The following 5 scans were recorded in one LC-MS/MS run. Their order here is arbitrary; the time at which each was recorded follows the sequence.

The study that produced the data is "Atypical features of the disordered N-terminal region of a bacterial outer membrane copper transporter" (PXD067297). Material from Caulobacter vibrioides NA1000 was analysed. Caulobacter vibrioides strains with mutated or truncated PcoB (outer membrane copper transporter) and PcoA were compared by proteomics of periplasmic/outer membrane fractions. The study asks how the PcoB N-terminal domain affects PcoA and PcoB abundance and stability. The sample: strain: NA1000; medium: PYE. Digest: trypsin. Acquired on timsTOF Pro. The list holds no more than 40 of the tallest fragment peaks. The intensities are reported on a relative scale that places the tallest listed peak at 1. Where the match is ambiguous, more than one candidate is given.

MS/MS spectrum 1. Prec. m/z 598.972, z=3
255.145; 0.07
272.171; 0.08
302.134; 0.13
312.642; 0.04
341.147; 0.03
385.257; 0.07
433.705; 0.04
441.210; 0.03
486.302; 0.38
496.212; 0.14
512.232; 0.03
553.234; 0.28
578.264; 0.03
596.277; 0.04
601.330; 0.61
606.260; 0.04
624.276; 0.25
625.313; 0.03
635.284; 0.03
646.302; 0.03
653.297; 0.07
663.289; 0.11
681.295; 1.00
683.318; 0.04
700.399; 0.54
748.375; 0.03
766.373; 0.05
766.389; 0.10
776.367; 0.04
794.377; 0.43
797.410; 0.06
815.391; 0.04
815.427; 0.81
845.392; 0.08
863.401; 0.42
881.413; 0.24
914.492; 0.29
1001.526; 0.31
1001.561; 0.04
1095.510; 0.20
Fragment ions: 255.145: y2-NH3, 272.171: y2, 302.134: internal SVD, 312.642: b7++, 341.147: b8++, 385.257: y3, 441.210: b10++, 486.302: y4, 496.212: b5, 553.234: b6, 596.277: a7, 601.330: y5, 606.260: b7-H2O, 624.276: b7, 646.302: b14-H2O++, 653.297: a8, 663.289: b8-H2O, 681.295: b8, 700.399: y6, 766.389: a9, 776.367: b9-H2O, 794.377: b9, 797.410: y7-H2O, 815.427: y7, 863.401: b10-H2O, 881.413: b10, 914.492: y8, 1001.526: y9, 1095.510: b12
Possible peptides:
1. HVGSN[Deamidated]GAGLSVDVDTIPR, 0.95
RT: 34.2 min

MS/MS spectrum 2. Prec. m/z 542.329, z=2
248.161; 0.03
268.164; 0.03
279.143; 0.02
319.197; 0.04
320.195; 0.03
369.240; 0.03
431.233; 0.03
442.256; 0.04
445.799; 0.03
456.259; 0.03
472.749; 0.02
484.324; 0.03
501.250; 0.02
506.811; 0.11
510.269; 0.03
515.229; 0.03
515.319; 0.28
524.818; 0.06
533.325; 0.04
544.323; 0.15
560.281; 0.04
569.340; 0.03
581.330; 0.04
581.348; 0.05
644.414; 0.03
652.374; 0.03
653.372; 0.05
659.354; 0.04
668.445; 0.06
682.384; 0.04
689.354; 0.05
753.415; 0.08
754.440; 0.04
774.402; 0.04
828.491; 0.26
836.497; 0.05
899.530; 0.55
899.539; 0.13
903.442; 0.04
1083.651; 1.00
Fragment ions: 248.161: y2, 268.164: internal PVA, 319.197: y3, 506.811: y10++, 515.319: y5, 533.325: prec-H2O++, 569.340: b6, 754.440: y7-NH3, 828.491: y8, 836.497: b9, 899.530: y9, 1083.651: prec
Possible peptides:
1. AIAGQKPVATK, 0.99
RT: 23.7 min

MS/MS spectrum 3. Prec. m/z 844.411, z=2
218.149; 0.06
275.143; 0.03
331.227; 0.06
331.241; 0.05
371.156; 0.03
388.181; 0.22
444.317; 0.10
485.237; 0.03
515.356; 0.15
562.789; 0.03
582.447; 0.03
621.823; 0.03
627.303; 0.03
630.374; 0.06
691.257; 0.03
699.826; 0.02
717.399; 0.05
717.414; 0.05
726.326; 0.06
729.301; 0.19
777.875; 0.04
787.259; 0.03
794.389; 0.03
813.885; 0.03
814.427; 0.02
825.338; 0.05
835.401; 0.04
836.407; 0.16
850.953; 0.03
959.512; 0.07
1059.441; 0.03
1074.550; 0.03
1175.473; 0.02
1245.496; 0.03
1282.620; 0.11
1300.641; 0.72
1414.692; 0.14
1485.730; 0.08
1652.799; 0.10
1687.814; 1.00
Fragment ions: 218.149: y2, 331.227: y3, 371.156: b4-NH3, 388.181: b4, 444.317: y4, 485.237: b5, 515.356: y5, 630.374: y6, 717.414: y7, 729.301: b7, 825.338: b8-H2O, 835.401: prec-H2O++, 959.512: y9, 1074.550: y10, 1282.620: y12-H2O, 1300.641: y12, 1414.692: y13, 1485.730: y14, 1687.814: prec
Possible peptides:
1. TTANPEDNQSN[Deamidated]AILAK, 0.99
RT: 21.2 min

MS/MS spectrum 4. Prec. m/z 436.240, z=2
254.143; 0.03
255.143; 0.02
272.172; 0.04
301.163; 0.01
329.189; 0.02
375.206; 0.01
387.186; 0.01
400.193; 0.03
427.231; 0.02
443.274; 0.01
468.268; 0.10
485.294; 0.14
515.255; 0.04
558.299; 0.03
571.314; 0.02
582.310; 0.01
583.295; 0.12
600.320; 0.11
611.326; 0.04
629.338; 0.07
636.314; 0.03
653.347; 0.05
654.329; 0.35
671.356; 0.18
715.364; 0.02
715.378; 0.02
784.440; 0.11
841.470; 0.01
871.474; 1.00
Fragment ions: 255.143: y2-NH3, 272.172: y2, 387.186: b4, 400.193: internal AN[Deamidated]GR, 427.231: prec-H2O++, 468.268: y4-NH3, 485.294: y4, 583.295: y5-NH3, 654.329: y6-NH3, 671.356: y6, 784.440: y7, 871.474: prec
Possible peptides:
1. SLAN[Deamidated]GRPR, 0.99
RT: 10.1 min

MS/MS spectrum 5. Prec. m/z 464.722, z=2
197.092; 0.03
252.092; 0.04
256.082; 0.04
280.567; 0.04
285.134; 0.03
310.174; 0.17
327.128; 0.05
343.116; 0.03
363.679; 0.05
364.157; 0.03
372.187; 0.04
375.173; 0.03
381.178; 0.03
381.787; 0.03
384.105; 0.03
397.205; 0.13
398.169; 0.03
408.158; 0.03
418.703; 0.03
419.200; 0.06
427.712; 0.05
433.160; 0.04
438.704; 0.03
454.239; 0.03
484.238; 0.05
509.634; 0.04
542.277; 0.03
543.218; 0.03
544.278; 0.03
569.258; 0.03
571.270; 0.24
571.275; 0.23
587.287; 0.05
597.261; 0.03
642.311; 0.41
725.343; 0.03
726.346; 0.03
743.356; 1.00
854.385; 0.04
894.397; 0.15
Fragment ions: 310.174: y2, 372.187: y7++, 397.205: y3, 484.238: y4, 571.270: y5, 642.311: y6, 725.343: y7-H2O, 743.356: y7, 854.385: y8-NH3
Possible peptides:
1. GQTASSSYK, 0.99
RT: 8.0 min